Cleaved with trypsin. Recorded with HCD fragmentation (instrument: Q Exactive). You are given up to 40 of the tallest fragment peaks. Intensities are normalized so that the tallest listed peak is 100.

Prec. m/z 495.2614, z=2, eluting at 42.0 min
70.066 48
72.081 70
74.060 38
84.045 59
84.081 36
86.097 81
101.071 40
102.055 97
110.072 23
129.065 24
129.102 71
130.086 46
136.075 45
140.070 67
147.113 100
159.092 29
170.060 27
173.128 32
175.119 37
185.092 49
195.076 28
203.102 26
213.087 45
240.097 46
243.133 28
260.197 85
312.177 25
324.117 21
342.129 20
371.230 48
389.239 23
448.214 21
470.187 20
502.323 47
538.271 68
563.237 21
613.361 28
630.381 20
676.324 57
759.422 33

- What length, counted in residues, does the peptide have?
  Its length is 8 residues.

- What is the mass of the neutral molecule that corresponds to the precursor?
  988.508 Da, obtained as 2 × (m/z − 1.00728).

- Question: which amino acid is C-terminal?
  Residue: lysine (K).

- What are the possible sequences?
  ETEQLEIK
Certainty: 0.99

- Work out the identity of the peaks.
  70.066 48 none
72.081 70 none
74.060 38 imm T
84.045 59 imm E-H2O
84.081 36 imm K-NH3
86.097 81 imm L/I
101.071 40 imm Q
102.055 97 a1
110.072 23 none
129.065 24 none
129.102 71 y1-H2O
130.086 46 y1-NH3
136.075 45 none
140.070 67 none
147.113 100 y1
159.092 29 none
170.060 27 none
173.128 32 none
175.119 37 none
185.092 49 none
195.076 28 none
203.102 26 a2
213.087 45 b2-H2O
240.097 46 none
243.133 28 int. LE
260.197 85 y2
312.177 25 none
324.117 21 none
342.129 20 b3-H2O
371.230 48 y3-H2O
389.239 23 y3
448.214 21 none
470.187 20 b4-H2O
502.323 47 y4
538.271 68 none
563.237 21 none
613.361 28 y5-NH3
630.381 20 y5
676.324 57 none
759.422 33 y6

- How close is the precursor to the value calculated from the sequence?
  The computed m/z is 495.2611; the error is therefore +0.6 ppm.